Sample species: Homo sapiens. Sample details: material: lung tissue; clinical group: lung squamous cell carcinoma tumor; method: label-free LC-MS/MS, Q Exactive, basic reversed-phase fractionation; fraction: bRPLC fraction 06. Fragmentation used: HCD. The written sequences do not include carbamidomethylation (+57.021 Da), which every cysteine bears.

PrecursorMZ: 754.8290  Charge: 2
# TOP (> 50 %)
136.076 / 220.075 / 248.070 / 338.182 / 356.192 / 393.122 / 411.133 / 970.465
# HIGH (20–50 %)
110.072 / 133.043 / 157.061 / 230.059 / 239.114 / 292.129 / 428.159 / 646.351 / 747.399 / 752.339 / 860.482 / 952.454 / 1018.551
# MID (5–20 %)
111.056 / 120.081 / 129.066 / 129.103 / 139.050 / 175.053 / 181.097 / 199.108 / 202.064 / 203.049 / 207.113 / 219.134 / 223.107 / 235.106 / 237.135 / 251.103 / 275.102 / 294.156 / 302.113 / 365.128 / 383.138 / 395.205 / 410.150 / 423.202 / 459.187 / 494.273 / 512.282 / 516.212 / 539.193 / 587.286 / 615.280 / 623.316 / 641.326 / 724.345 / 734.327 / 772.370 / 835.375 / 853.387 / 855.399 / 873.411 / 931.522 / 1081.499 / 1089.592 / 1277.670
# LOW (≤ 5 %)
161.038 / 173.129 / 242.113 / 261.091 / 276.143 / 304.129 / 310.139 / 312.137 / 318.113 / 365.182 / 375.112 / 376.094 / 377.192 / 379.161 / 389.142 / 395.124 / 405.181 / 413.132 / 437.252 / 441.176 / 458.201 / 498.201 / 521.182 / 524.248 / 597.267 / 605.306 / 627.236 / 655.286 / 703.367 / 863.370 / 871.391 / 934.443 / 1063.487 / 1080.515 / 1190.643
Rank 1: CSYQPTMEGVHTV
ID confidence: 99%
PTMs: only the fixed ones
Matched intensity: 66%
Species: Homo sapiens
Marked peaks: 110.072 -> Imm-H, 133.043 -> a1, 136.076 -> Imm-Y, 181.097 -> int PT-H2O, 199.108 -> int PT, 219.134 -> y2, 220.075 -> a2, 223.107 -> int SY-CO, 230.059 -> b2-H2O, 237.135 -> int VH, 239.114 -> int HT, 248.070 -> b2, 251.103 -> int SY, 261.091 -> int ME, 292.129 -> int YQ, 294.156 -> int GVH, 318.113 -> int MEG, 338.182 -> y3-H2O, 356.192 -> y3, 379.161 -> int SYQ, 383.138 -> a3, 393.122 -> b3-H2O, 395.205 -> int GVHT, 411.133 -> b3, 423.202 -> int EGVH, 437.252 -> y4-H2O, 459.187 -> int PTME, 494.273 -> y5-H2O, 512.282 -> y5, 516.212 -> int PTMEG, 521.182 -> b4-H2O, 539.193 -> b4, 615.280 -> int PTMEGV, 623.316 -> y6-H2O, 641.326 -> y6, 772.370 -> y7, 855.399 -> y8-H2O, 873.411 -> y8, 952.454 -> y9-H2O, 970.465 -> y9, 1080.515 -> y10-H2O, 1081.499 -> y10-NH3